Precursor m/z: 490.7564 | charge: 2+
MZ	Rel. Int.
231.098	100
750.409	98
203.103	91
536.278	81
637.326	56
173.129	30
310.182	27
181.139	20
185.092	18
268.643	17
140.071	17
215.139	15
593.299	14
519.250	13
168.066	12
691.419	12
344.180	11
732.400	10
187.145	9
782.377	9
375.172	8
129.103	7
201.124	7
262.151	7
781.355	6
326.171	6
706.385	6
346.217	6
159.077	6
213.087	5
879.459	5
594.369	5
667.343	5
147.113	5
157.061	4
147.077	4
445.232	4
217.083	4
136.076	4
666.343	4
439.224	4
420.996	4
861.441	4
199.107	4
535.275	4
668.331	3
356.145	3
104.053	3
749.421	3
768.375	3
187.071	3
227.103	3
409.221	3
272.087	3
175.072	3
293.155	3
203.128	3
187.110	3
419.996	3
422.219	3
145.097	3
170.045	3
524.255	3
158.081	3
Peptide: TELTPEER(+6) (99%)
Mods: a heavy SILAC label on R8
Chemical formula: C34[13C]6H67N11O17
Theoretical neutral mass: 979.4918 Da
Precursor error: +6.6 ppm
Bond coverage: 7 of 7
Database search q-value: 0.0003
Protein match: Utrophin (UTRN, P46939)
Measured neutral mass: 979.498 Da
Peak labels: 231.098: b2, 750.409: y6, 203.103: a2, 536.278: y4, 637.326: y5, 310.182: y2, 181.139: y1, 268.643: y4++, 215.139: int(LT), 519.250: y4-NH3, 344.180: b3, 732.400: y6-H2O, 187.145: int(LT-CO), 326.171: b3-H2O, 213.087: b2-H2O, 879.459: y7, 445.232: b4, 439.224: y3, 861.441: y7-H2O, 199.107: int(TP), 356.145: int(PEE), 227.103: int(PE), 293.155: y2-NH3

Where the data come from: This sample is of Homo sapiens origin. Sample details: strain: HAP1; material: cells; dose: 5 µM; time: 4 hours; extract: diGly (ubiquitin remnant) peptide enrichment. For digestion, trypsin was used. The mass spectrometer used was Q Exactive Plus, with HCD as the fragmentation method.